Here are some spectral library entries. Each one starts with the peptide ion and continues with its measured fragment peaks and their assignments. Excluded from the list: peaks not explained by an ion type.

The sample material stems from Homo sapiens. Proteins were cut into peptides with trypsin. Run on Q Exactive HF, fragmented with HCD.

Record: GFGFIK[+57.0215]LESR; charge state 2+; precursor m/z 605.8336
• 84.045 → 18 "E-H2O immonium"
• 86.097 → 100 "L/I immonium"
• 102.055 → 11 "E immonium"
• 120.081 → 99 "F immonium"
• 175.119 → 22 "y1"
• 177.102 → 67 "a2"
• 205.097 → 32 "b2"
• 262.119 → 30 "b3"
• 262.151 → 38 "y2"
• 391.193 → 13 "y3"
• 401.741 → 10 "y6^2"
• 475.279 → 10 "y7^2"
• 503.788 → 22 "y8^2"
• 504.281 → 45 "y4"
• 689.395 → 49 "y5"
• 802.478 → 37 "y6"
• 1006.569 → 23 "y8"
Confidence: 0.90

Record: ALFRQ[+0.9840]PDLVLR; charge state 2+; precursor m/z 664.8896
• 112.087 → 10 "R-NH3 immonium"
• 120.081 → 67 "F immonium"
• 157.134 → 31 "a2"
• 158.093 → 15 "y1-NH3"
• 175.119 → 91 "y1"
• 185.129 → 21 "b2"
• 271.176 → 21 "y2-NH3"
• 288.203 → 8 "y2"
• 488.299 → 14 "b4"
• 499.294 → 6 "y8^2"
• 500.356 → 100 "y4"
• 564.316 → 7 "y9-NH3^2"
• 589.345 → 10 "a5"
• 617.341 → 17 "b5"
• 656.380 → 13 "prec-NH3^2"
• 712.434 → 54 "y6"
• 829.419 → 85 "b7"
• 841.485 → 24 "y7"
• 942.506 → 28 "b8"
• 980.551 → 13 "y8-NH3"
• 1013.571 → 9 "a9"
• 1041.574 → 27 "b9"
• 1126.665 → 15 "a10"
• 1154.657 → 14 "b10"
Confidence: 0.99